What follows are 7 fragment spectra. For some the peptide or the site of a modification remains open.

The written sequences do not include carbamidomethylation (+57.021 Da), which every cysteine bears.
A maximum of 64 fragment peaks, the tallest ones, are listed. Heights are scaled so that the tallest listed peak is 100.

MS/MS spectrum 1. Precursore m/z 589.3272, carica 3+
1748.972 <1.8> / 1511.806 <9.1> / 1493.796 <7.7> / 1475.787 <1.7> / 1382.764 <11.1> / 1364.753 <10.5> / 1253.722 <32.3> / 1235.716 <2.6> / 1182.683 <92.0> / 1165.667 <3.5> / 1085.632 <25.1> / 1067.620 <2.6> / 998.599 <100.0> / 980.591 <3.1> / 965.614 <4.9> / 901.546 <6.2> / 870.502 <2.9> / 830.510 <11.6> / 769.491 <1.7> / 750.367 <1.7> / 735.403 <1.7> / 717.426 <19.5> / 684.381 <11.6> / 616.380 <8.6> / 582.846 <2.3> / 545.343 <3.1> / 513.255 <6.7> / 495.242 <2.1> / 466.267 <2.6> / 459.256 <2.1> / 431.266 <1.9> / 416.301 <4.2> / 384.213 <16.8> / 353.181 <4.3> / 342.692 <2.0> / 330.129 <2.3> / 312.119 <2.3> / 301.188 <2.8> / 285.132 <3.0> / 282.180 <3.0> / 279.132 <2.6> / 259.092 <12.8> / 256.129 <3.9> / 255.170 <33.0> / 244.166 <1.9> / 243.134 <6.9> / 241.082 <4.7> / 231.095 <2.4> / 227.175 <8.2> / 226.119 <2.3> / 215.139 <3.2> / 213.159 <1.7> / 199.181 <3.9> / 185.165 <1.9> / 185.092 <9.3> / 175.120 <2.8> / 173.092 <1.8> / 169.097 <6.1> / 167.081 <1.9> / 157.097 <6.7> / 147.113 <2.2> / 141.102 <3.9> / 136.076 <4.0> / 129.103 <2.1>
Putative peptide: (+27.99)-LLEEAPSPALTAELRK (0.80); something else (0.20)
Matched peaks:
1748.972 <1.8> <n/a> / 1511.806 <9.1> <y14> / 1493.796 <7.7> <y14-18> / 1475.787 <1.7> <n/a> / 1382.764 <11.1> <y13> / 1364.753 <10.5> <y13-18> / 1253.722 <32.3> <y12> / 1235.716 <2.6> <y12-18> / 1182.683 <92.0> <y11> / 1165.667 <3.5> <y11-17> / 1085.632 <25.1> <y10> / 1067.620 <2.6> <y10-18> / 998.599 <100.0> <y9> / 980.591 <3.1> <y9-18> / 965.614 <4.9> <n/a> / 901.546 <6.2> <y8> / 870.502 <2.9> <n/a> / 830.510 <11.6> <y7> / 769.491 <1.7> <n/a> / 750.367 <1.7> <b7-18> / 735.403 <1.7> <n/a> / 717.426 <19.5> <y6> / 684.381 <11.6> <n/a> / 616.380 <8.6> <y5> / 582.846 <2.3> <y11-18^2> / 545.343 <3.1> <y4> / 513.255 <6.7> <b4> / 495.242 <2.1> <b4-18> / 466.267 <2.6> <internal PSPAL> / 459.256 <2.1> <n/a> / 431.266 <1.9> <n/a> / 416.301 <4.2> <y3> / 384.213 <16.8> <b3> / 353.181 <4.3> <internal APSP> / 342.692 <2.0> <n/a> / 330.129 <2.3> <internal EEA> / 312.119 <2.3> <internal EEA-18> / 301.188 <2.8> <n/a> / 285.132 <3.0> <n/a> / 282.180 <3.0> <internal PAL> / 279.132 <2.6> <n/a> / 259.092 <12.8> <internal EE> / 256.129 <3.9> <internal APS> / 255.170 <33.0> <b2> / 244.166 <1.9> <n/a> / 243.134 <6.9> <internal LE> / 241.082 <4.7> <internal EE-18> / 231.095 <2.4> <internal EE-28> / 227.175 <8.2> <a2> / 226.119 <2.3> <n/a> / 215.139 <3.2> <internal LT> / 213.159 <1.7> <n/a> / 199.181 <3.9> <n/a> / 185.165 <1.9> <n/a> / 185.092 <9.3> <internal PS> / 175.120 <2.8> <n/a> / 173.092 <1.8> <internal TA> / 169.097 <6.1> <internal AP> / 167.081 <1.9> <internal PS-18> / 157.097 <6.7> <internal PS-28> / 147.113 <2.2> <y1> / 141.102 <3.9> <internal AP-28> / 136.076 <4.0> <n/a> / 129.103 <2.1> <y1-18>

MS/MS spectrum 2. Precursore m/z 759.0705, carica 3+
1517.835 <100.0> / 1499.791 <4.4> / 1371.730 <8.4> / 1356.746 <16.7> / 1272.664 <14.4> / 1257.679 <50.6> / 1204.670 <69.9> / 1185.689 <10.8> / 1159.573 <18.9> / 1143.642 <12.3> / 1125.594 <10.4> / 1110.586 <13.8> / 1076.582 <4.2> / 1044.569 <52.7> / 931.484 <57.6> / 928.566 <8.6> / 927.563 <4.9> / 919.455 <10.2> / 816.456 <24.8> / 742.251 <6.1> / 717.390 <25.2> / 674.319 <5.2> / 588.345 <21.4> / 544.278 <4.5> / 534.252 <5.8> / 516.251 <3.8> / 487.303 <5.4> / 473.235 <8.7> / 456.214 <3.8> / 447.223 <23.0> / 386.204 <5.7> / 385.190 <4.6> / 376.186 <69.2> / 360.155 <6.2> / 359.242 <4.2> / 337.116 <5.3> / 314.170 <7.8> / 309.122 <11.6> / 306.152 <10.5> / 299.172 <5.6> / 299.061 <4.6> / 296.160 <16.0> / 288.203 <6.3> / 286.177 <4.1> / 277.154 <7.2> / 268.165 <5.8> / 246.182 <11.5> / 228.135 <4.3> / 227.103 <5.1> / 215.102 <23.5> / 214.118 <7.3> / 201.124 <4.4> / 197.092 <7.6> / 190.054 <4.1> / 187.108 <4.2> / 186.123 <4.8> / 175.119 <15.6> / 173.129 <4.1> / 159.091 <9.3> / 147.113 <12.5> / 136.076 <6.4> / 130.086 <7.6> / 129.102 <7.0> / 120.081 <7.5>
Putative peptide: (+27.99)-YLAASSANLVNVLDVETQAIR (0.75); something else (0.25)
Matched peaks:
1517.835 <100.0> <n/a> / 1499.791 <4.4> <n/a> / 1371.730 <8.4> <n/a> / 1356.746 <16.7> <y12> / 1272.664 <14.4> <n/a> / 1257.679 <50.6> <y11> / 1204.670 <69.9> <n/a> / 1185.689 <10.8> <n/a> / 1159.573 <18.9> <n/a> / 1143.642 <12.3> <y10> / 1125.594 <10.4> <n/a> / 1110.586 <13.8> <n/a> / 1076.582 <4.2> <n/a> / 1044.569 <52.7> <y9> / 931.484 <57.6> <y8> / 928.566 <8.6> <n/a> / 927.563 <4.9> <n/a> / 919.455 <10.2> <b9> / 816.456 <24.8> <y7> / 742.251 <6.1> <n/a> / 717.390 <25.2> <y6> / 674.319 <5.2> <b7-18> / 588.345 <21.4> <y5> / 544.278 <4.5> <n/a> / 534.252 <5.8> <b5> / 516.251 <3.8> <n/a> / 487.303 <5.4> <y4> / 473.235 <8.7> <n/a> / 456.214 <3.8> <n/a> / 447.223 <23.0> <b4> / 386.204 <5.7> <internal SANL> / 385.190 <4.6> <n/a> / 376.186 <69.2> <b3> / 360.155 <6.2> <n/a> / 359.242 <4.2> <y3> / 337.116 <5.3> <n/a> / 314.170 <7.8> <n/a> / 309.122 <11.6> <n/a> / 306.152 <10.5> <n/a> / 299.172 <5.6> <internal ANL> / 299.061 <4.6> <n/a> / 296.160 <16.0> <n/a> / 288.203 <6.3> <y2> / 286.177 <4.1> <n/a> / 277.154 <7.2> <a2> / 268.165 <5.8> <n/a> / 246.182 <11.5> <n/a> / 228.135 <4.3> <internal NL> / 227.103 <5.1> <n/a> / 215.102 <23.5> <internal DV> / 214.118 <7.3> <internal VN> / 201.124 <4.4> <n/a> / 197.092 <7.6> <n/a> / 190.054 <4.1> <n/a> / 187.108 <4.2> <internal DV-28> / 186.123 <4.8> <internal VN-28> / 175.119 <15.6> <y1> / 173.129 <4.1> <n/a> / 159.091 <9.3> <n/a> / 147.113 <12.5> <n/a> / 136.076 <6.4> <immonium Y> / 130.086 <7.6> <n/a> / 129.102 <7.0> <n/a> / 120.081 <7.5> <n/a>

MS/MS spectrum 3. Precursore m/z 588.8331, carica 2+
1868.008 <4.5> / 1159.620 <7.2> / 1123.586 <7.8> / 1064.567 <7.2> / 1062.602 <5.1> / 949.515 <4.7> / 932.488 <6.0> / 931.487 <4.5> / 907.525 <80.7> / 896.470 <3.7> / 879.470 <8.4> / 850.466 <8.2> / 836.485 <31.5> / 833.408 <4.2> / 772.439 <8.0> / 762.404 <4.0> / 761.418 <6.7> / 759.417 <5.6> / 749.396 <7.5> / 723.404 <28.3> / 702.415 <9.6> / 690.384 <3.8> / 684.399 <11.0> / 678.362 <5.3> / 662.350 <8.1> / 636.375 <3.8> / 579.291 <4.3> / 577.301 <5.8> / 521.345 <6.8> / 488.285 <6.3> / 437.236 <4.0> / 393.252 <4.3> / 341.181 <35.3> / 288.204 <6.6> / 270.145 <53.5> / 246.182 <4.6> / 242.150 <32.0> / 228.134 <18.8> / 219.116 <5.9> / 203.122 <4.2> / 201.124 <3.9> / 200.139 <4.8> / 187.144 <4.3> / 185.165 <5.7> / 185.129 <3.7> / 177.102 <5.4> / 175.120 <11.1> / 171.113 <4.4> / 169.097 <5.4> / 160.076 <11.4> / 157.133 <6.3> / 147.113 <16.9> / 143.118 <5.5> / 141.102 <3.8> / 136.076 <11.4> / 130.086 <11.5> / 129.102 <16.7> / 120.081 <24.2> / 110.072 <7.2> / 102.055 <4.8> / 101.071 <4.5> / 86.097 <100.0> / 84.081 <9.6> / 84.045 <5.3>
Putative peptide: (+27.99)-AGIALSDKFVK (0.85); something else (0.15)
Calculated mass: 1175.6550 Da
Bonds covered: 8 of 10
Matched peaks:
1868.008 <4.5> <n/a> / 1159.620 <7.2> <n/a> / 1123.586 <7.8> <n/a> / 1064.567 <7.2> <n/a> / 1062.602 <5.1> <n/a> / 949.515 <4.7> <n/a> / 932.488 <6.0> <n/a> / 931.487 <4.5> <b9> / 907.525 <80.7> <y8> / 896.470 <3.7> <n/a> / 879.470 <8.4> <n/a> / 850.466 <8.2> <n/a> / 836.485 <31.5> <y7> / 833.408 <4.2> <n/a> / 772.439 <8.0> <n/a> / 762.404 <4.0> <n/a> / 761.418 <6.7> <n/a> / 759.417 <5.6> <n/a> / 749.396 <7.5> <n/a> / 723.404 <28.3> <y6> / 702.415 <9.6> <n/a> / 690.384 <3.8> <n/a> / 684.399 <11.0> <n/a> / 678.362 <5.3> <n/a> / 662.350 <8.1> <n/a> / 636.375 <3.8> <y5> / 579.291 <4.3> <n/a> / 577.301 <5.8> <n/a> / 521.345 <6.8> <y4> / 488.285 <6.3> <n/a> / 437.236 <4.0> <n/a> / 393.252 <4.3> <y3> / 341.181 <35.3> <b4> / 288.204 <6.6> <n/a> / 270.145 <53.5> <b3> / 246.182 <4.6> <y2> / 242.150 <32.0> <a3> / 228.134 <18.8> <n/a> / 219.116 <5.9> <n/a> / 203.122 <4.2> <n/a> / 201.124 <3.9> <internal LS> / 200.139 <4.8> <n/a> / 187.144 <4.3> <n/a> / 185.165 <5.7> <n/a> / 185.129 <3.7> <internal IA> / 177.102 <5.4> <n/a> / 175.120 <11.1> <n/a> / 171.113 <4.4> <internal GI> / 169.097 <5.4> <n/a> / 160.076 <11.4> <n/a> / 157.133 <6.3> <internal IA-28> / 147.113 <16.9> <y1> / 143.118 <5.5> <internal GI-28> / 141.102 <3.8> <n/a> / 136.076 <11.4> <n/a> / 130.086 <11.5> <y1-17> / 129.102 <16.7> <y1-18> / 120.081 <24.2> <immonium F> / 110.072 <7.2> <n/a> / 102.055 <4.8> <n/a> / 101.071 <4.5> <n/a> / 86.097 <100.0> <immonium L/I> / 84.081 <9.6> <immonium K-17> / 84.045 <5.3> <n/a>

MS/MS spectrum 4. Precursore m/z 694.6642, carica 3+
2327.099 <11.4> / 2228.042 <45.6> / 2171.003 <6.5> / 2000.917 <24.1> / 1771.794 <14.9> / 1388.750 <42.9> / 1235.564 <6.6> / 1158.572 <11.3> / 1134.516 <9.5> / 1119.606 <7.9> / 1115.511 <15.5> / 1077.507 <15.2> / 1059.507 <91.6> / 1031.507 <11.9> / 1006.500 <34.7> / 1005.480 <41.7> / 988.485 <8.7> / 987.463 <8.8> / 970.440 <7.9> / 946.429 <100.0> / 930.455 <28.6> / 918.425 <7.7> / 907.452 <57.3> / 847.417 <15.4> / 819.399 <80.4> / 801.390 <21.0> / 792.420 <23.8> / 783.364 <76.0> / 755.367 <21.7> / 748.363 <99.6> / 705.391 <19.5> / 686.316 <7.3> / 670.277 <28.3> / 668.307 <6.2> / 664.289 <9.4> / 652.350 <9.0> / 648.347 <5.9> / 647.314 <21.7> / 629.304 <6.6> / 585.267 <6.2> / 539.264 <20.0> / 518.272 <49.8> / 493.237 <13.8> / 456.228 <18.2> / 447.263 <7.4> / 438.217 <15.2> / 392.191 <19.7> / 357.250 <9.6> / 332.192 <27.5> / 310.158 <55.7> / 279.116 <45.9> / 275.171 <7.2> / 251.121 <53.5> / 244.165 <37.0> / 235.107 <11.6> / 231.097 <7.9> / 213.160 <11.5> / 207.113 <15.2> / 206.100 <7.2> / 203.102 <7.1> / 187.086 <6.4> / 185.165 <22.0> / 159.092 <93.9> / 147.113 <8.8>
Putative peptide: MFITK(+226.08)TEWATEWGGAK (0.85); something else (0.15)
Calculated mass: 2080.9751 Da
Bonds covered: 11 of 15
Matched peaks:
2327.099 <11.4> <n/a> / 2228.042 <45.6> <n/a> / 2171.003 <6.5> <n/a> / 2000.917 <24.1> <n/a> / 1771.794 <14.9> <n/a> / 1388.750 <42.9> <n/a> / 1235.564 <6.6> <y11> / 1158.572 <11.3> <n/a> / 1134.516 <9.5> <y10> / 1119.606 <7.9> <n/a> / 1115.511 <15.5> <n/a> / 1077.507 <15.2> <b7> / 1059.507 <91.6> <b7-18> / 1031.507 <11.9> <n/a> / 1006.500 <34.7> <n/a> / 1005.480 <41.7> <y9> / 988.485 <8.7> <n/a> / 987.463 <8.8> <y9-18> / 970.440 <7.9> <n/a> / 946.429 <100.0> <n/a> / 930.455 <28.6> <b6-18> / 918.425 <7.7> <n/a> / 907.452 <57.3> <n/a> / 847.417 <15.4> <b5> / 819.399 <80.4> <y8> / 801.390 <21.0> <y8-18> / 792.420 <23.8> <n/a> / 783.364 <76.0> <n/a> / 755.367 <21.7> <n/a> / 748.363 <99.6> <y7> / 705.391 <19.5> <n/a> / 686.316 <7.3> <internal TK(+226.08)TE> / 670.277 <28.3> <n/a> / 668.307 <6.2> <n/a> / 664.289 <9.4> <n/a> / 652.350 <9.0> <n/a> / 648.347 <5.9> <n/a> / 647.314 <21.7> <y6> / 629.304 <6.6> <y6-18> / 585.267 <6.2> <internal K(+226.08)TE> / 539.264 <20.0> <b7^2> / 518.272 <49.8> <y5> / 493.237 <13.8> <n/a> / 456.228 <18.2> <internal TK(+226.08)> / 447.263 <7.4> <n/a> / 438.217 <15.2> <internal TK(+226.08)-18> / 392.191 <19.7> <n/a> / 357.250 <9.6> <n/a> / 332.192 <27.5> <y4> / 310.158 <55.7> <n/a> / 279.116 <45.9> <b2> / 275.171 <7.2> <y3> / 251.121 <53.5> <a2> / 244.165 <37.0> <n/a> / 235.107 <11.6> <n/a> / 231.097 <7.9> <internal TE> / 213.160 <11.5> <n/a> / 207.113 <15.2> <n/a> / 206.100 <7.2> <n/a> / 203.102 <7.1> <internal TE-28> / 187.086 <6.4> <n/a> / 185.165 <22.0> <n/a> / 159.092 <93.9> <immonium W> / 147.113 <8.8> <y1>

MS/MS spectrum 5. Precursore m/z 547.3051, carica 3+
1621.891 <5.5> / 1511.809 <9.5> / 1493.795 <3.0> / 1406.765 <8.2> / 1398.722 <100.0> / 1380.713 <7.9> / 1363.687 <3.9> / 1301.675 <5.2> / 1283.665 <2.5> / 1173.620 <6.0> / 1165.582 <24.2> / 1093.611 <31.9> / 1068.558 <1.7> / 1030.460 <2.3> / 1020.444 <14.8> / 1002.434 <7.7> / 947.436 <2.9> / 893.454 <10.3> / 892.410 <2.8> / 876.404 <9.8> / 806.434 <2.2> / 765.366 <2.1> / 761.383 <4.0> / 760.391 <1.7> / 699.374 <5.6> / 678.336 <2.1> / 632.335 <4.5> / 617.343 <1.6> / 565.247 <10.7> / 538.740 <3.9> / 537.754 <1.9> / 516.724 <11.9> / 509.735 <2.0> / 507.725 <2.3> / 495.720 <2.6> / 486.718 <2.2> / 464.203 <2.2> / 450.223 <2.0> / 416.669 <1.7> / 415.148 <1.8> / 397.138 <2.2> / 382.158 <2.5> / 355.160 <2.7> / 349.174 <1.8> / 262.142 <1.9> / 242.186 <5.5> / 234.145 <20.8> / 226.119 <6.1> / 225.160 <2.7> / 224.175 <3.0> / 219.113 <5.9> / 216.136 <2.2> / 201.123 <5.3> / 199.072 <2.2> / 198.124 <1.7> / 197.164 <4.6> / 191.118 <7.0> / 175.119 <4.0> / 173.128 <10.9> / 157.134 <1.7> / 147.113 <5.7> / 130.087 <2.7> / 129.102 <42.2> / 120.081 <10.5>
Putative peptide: KLPQEIERPVTN(+0.98)SK (0.99)
Calculated mass: 1638.8941 Da
Bonds covered: 8 of 13
Matched peaks:
1621.891 <5.5> <n/a> / 1511.809 <9.5> <y13> / 1493.795 <3.0> <b13> / 1406.765 <8.2> <b12> / 1398.722 <100.0> <y12> / 1380.713 <7.9> <y12-18> / 1363.687 <3.9> <n/a> / 1301.675 <5.2> <y11> / 1283.665 <2.5> <y11-18> / 1173.620 <6.0> <y10> / 1165.582 <24.2> <n/a> / 1093.611 <31.9> <n/a> / 1068.558 <1.7> <n/a> / 1030.460 <2.3> <n/a> / 1020.444 <14.8> <n/a> / 1002.434 <7.7> <n/a> / 947.436 <2.9> <n/a> / 893.454 <10.3> <n/a> / 892.410 <2.8> <n/a> / 876.404 <9.8> <n/a> / 806.434 <2.2> <n/a> / 765.366 <2.1> <n/a> / 761.383 <4.0> <n/a> / 760.391 <1.7> <n/a> / 699.374 <5.6> <n/a> / 678.336 <2.1> <n/a> / 632.335 <4.5> <n/a> / 617.343 <1.6> <n/a> / 565.247 <10.7> <n/a> / 538.740 <3.9> <n/a> / 537.754 <1.9> <n/a> / 516.724 <11.9> <n/a> / 509.735 <2.0> <n/a> / 507.725 <2.3> <n/a> / 495.720 <2.6> <n/a> / 486.718 <2.2> <n/a> / 464.203 <2.2> <n/a> / 450.223 <2.0> <y4> / 416.669 <1.7> <n/a> / 415.148 <1.8> <n/a> / 397.138 <2.2> <n/a> / 382.158 <2.5> <n/a> / 355.160 <2.7> <internal PQE> / 349.174 <1.8> <y3> / 262.142 <1.9> <n/a> / 242.186 <5.5> <b2> / 234.145 <20.8> <y2> / 226.119 <6.1> <n/a> / 225.160 <2.7> <b2-17> / 224.175 <3.0> <b2-18> / 219.113 <5.9> <n/a> / 216.136 <2.2> <y2-18> / 201.123 <5.3> <n/a> / 199.072 <2.2> <n/a> / 198.124 <1.7> <n/a> / 197.164 <4.6> <n/a> / 191.118 <7.0> <n/a> / 175.119 <4.0> <n/a> / 173.128 <10.9> <n/a> / 157.134 <1.7> <n/a> / 147.113 <5.7> <y1> / 130.087 <2.7> <y1-17> / 129.102 <42.2> <y1-18> / 120.081 <10.5> <n/a>

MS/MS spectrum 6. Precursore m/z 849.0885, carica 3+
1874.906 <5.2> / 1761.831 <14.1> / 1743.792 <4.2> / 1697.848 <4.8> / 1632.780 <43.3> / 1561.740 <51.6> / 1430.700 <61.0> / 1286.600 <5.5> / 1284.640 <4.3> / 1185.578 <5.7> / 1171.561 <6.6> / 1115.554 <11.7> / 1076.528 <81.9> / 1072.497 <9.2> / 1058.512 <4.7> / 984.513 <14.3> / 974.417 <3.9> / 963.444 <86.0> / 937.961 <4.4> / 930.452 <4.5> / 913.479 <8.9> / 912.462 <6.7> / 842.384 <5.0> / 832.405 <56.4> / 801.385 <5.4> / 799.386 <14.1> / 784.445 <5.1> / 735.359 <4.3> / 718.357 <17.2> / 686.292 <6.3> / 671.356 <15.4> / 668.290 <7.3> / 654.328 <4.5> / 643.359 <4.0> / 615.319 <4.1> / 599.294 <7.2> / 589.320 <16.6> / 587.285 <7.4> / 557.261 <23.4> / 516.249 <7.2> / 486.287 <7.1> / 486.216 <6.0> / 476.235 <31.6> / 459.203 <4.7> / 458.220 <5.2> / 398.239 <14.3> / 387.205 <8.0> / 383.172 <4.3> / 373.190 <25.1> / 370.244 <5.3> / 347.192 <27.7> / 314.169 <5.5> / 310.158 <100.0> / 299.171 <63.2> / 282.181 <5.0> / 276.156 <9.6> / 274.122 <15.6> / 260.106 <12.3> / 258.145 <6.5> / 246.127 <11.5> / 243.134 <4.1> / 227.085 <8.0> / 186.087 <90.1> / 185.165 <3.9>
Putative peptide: GQIVCIIEAMK(+226.08)LMNEIEAEK (0.90)
Calculated mass: 2544.2460 Da
Bonds covered: 16 of 19
Matched peaks:
1874.906 <5.2> <y14> / 1761.831 <14.1> <y13> / 1743.792 <4.2> <n/a> / 1697.848 <4.8> <n/a> / 1632.780 <43.3> <y12> / 1561.740 <51.6> <y11> / 1430.700 <61.0> <y10> / 1286.600 <5.5> <n/a> / 1284.640 <4.3> <n/a> / 1185.578 <5.7> <n/a> / 1171.561 <6.6> <n/a> / 1115.554 <11.7> <b10> / 1076.528 <81.9> <y9> / 1072.497 <9.2> <n/a> / 1058.512 <4.7> <y9-18> / 984.513 <14.3> <b9> / 974.417 <3.9> <n/a> / 963.444 <86.0> <y8> / 937.961 <4.4> <y14^2> / 930.452 <4.5> <n/a> / 913.479 <8.9> <b8> / 912.462 <6.7> <n/a> / 842.384 <5.0> <n/a> / 832.405 <56.4> <y7> / 801.385 <5.4> <n/a> / 799.386 <14.1> <n/a> / 784.445 <5.1> <b7> / 735.359 <4.3> <n/a> / 718.357 <17.2> <y6> / 686.292 <6.3> <n/a> / 671.356 <15.4> <b6> / 668.290 <7.3> <n/a> / 654.328 <4.5> <b6-17> / 643.359 <4.0> <a6> / 615.319 <4.1> <n/a> / 599.294 <7.2> <n/a> / 589.320 <16.6> <y5> / 587.285 <7.4> <n/a> / 557.261 <23.4> <internal AMK(+226.08)> / 516.249 <7.2> <internal CIIE> / 486.287 <7.1> <n/a> / 486.216 <6.0> <internal MK(+226.08)> / 476.235 <31.6> <y4> / 459.203 <4.7> <n/a> / 458.220 <5.2> <y4-18> / 398.239 <14.3> <b4> / 387.205 <8.0> <internal CII> / 383.172 <4.3> <n/a> / 373.190 <25.1> <internal IVC> / 370.244 <5.3> <a4> / 347.192 <27.7> <y3> / 314.169 <5.5> <internal IEA> / 310.158 <100.0> <n/a> / 299.171 <63.2> <b3> / 282.181 <5.0> <n/a> / 276.156 <9.6> <y2> / 274.122 <15.6> <internal CI> / 260.106 <12.3> <internal VC> / 258.145 <6.5> <y2-18> / 246.127 <11.5> <internal CI-28> / 243.134 <4.1> <internal IE> / 227.085 <8.0> <n/a> / 186.087 <90.1> <b2> / 185.165 <3.9> <n/a>

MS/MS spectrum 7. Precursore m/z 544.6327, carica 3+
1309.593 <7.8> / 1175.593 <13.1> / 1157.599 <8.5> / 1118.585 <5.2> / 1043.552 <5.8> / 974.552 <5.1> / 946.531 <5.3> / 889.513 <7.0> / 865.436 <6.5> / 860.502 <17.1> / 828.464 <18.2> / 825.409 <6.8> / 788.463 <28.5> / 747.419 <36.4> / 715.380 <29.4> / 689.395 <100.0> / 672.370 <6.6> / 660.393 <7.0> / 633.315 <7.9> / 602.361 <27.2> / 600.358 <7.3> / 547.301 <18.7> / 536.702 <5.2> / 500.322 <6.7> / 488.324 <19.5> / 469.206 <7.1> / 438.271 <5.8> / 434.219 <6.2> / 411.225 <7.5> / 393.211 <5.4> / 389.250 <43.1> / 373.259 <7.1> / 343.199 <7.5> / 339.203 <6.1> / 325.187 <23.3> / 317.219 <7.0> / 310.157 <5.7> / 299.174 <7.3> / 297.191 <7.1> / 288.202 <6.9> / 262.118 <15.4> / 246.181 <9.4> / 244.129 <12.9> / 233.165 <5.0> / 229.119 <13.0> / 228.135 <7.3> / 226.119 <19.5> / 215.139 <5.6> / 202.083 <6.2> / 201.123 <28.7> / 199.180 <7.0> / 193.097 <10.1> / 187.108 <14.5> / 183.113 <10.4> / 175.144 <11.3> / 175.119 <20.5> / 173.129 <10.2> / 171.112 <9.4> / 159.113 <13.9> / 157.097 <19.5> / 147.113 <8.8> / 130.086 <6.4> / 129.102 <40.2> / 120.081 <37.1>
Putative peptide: GVSVLGGN(+0.98)GTVSNVTLR picked at isotope +1 (0.90)
Calculated mass: 1629.8686 Da
Bonds covered: 14 of 16
Matched peaks:
1309.593 <7.8> <n/a> / 1175.593 <13.1> <y12> / 1157.599 <8.5> <y12-18> / 1118.585 <5.2> <y11> / 1043.552 <5.8> <y10-18> / 974.552 <5.1> <n/a> / 946.531 <5.3> <y9> / 889.513 <7.0> <y8> / 865.436 <6.5> <n/a> / 860.502 <17.1> <n/a> / 828.464 <18.2> <n/a> / 825.409 <6.8> <b10-18> / 788.463 <28.5> <y7> / 747.419 <36.4> <n/a> / 715.380 <29.4> <n/a> / 689.395 <100.0> <y6> / 672.370 <6.6> <y6-17> / 660.393 <7.0> <n/a> / 633.315 <7.9> <n/a> / 602.361 <27.2> <y5> / 600.358 <7.3> <n/a> / 547.301 <18.7> <n/a> / 536.702 <5.2> <n/a> / 500.322 <6.7> <n/a> / 488.324 <19.5> <y4> / 469.206 <7.1> <n/a> / 438.271 <5.8> <b5-18> / 434.219 <6.2> <n/a> / 411.225 <7.5> <n/a> / 393.211 <5.4> <n/a> / 389.250 <43.1> <y3> / 373.259 <7.1> <n/a> / 343.199 <7.5> <b4> / 339.203 <6.1> <n/a> / 325.187 <23.3> <b4-18> / 317.219 <7.0> <n/a> / 310.157 <5.7> <n/a> / 299.174 <7.3> <n/a> / 297.191 <7.1> <n/a> / 288.202 <6.9> <y2> / 262.118 <15.4> <n/a> / 246.181 <9.4> <n/a> / 244.129 <12.9> <b3> / 233.165 <5.0> <n/a> / 229.119 <13.0> <n/a> / 228.135 <7.3> <internal LGG> / 226.119 <19.5> <b3-18> / 215.139 <5.6> <internal TL> / 202.083 <6.2> <internal SN> / 201.123 <28.7> <internal TV> / 199.180 <7.0> <n/a> / 193.097 <10.1> <n/a> / 187.108 <14.5> <internal VS> / 183.113 <10.4> <internal TV-18> / 175.144 <11.3> <n/a> / 175.119 <20.5> <y1> / 173.129 <10.2> <internal TV-28> / 171.112 <9.4> <internal LG> / 159.113 <13.9> <internal VS-28> / 157.097 <19.5> <b2> / 147.113 <8.8> <n/a> / 130.086 <6.4> <n/a> / 129.102 <40.2> <a2> / 120.081 <37.1> <n/a>

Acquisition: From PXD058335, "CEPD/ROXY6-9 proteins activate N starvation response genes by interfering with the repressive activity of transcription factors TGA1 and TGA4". The origin of the sample is Arabidopsis thaliana. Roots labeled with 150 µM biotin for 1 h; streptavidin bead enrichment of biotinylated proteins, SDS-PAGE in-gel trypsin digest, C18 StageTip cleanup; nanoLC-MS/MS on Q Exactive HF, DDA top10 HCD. Proteolysis was carried out with trypsin. Acquired on Q Exactive HF. Fragment m/z values are singly charged equivalents where a charge could be assigned, and as recorded otherwise.